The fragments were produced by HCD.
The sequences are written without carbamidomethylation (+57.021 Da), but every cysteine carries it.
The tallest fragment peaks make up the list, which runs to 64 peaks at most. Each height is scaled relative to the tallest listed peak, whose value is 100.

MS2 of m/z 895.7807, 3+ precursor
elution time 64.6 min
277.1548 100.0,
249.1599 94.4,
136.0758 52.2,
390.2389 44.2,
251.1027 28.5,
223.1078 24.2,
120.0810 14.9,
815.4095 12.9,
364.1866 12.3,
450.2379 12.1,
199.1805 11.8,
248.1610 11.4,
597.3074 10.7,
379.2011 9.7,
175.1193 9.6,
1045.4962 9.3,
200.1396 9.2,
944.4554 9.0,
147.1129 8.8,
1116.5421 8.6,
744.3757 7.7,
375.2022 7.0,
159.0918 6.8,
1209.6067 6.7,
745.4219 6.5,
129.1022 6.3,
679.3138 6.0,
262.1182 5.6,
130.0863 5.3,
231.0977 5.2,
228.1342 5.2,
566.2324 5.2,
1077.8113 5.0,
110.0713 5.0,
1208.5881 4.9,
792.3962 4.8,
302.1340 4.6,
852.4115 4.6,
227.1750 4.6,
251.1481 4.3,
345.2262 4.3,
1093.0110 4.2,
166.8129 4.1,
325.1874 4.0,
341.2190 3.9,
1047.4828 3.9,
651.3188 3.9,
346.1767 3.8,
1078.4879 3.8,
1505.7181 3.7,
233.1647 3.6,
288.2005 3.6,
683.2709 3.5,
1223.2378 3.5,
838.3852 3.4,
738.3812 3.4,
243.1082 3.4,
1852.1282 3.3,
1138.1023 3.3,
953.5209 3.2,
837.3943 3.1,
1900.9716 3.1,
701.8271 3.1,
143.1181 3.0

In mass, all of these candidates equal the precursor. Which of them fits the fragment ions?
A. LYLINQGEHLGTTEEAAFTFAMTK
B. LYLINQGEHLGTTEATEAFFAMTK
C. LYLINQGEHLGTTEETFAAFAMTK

B, namely LYLINQGEHLGTTEATEAFFAMTK.

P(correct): 0.99
Explained peaks:
ion	m/z
y1+	147.1129
y2+	248.1610
y3+	379.2011
y4+	450.2379
y5+	597.3074
y6+	744.3757
y7+	815.4095
y8+	944.4554
y9+	1045.4962
y10+	1116.5421
b2+	277.1548
b3+	390.2389
b6+	745.4219
y1-H2O+	129.1022
y1-NH3+	130.0863
a2+	249.1599
internal-LI-CO	199.1805
internal-IN-CO	200.1396
internal-LI	227.1750
internal-IN	228.1342
internal-TE	231.0977
internal-NQ	243.1082
internal-HL	251.1481
internal-TEA	302.1340
internal-LIN	341.2190
imm H	110.0713
imm F	120.0810
imm Y	136.0758